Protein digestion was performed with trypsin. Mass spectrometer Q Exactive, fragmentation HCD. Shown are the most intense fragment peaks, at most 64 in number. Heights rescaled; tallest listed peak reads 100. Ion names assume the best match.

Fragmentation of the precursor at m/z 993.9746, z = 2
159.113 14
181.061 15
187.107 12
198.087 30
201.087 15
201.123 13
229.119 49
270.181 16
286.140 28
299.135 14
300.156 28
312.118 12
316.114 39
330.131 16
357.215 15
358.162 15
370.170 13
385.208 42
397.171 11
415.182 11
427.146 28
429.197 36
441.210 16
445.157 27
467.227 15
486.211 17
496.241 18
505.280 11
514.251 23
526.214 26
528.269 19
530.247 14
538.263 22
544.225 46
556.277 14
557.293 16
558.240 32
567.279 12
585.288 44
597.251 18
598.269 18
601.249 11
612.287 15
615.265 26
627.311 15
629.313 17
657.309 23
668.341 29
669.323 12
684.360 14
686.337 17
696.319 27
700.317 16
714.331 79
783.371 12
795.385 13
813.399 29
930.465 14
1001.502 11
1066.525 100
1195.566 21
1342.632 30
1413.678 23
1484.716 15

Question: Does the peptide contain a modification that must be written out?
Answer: Yes, it has carbamidomethylation on C16.

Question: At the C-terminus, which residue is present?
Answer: Lysine, symbol K.

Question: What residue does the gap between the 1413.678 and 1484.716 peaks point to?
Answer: Spacing 71.038 -> alanine (A), residue mass 71.037.

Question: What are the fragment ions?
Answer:
m/z 505.280: y4
m/z 668.341: y5
m/z 783.371: y6
m/z 1066.525: y9
m/z 1195.566: y10
m/z 1342.632: y11
m/z 1413.678: y12
m/z 1484.716: y13
m/z 187.107: b2
m/z 556.277: b7-H2O
m/z 627.311: b8-H2O
m/z 159.113: a2

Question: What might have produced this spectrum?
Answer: SVTGGTAAFEPSVDYC[+57.0215]VVK
ID confidence: high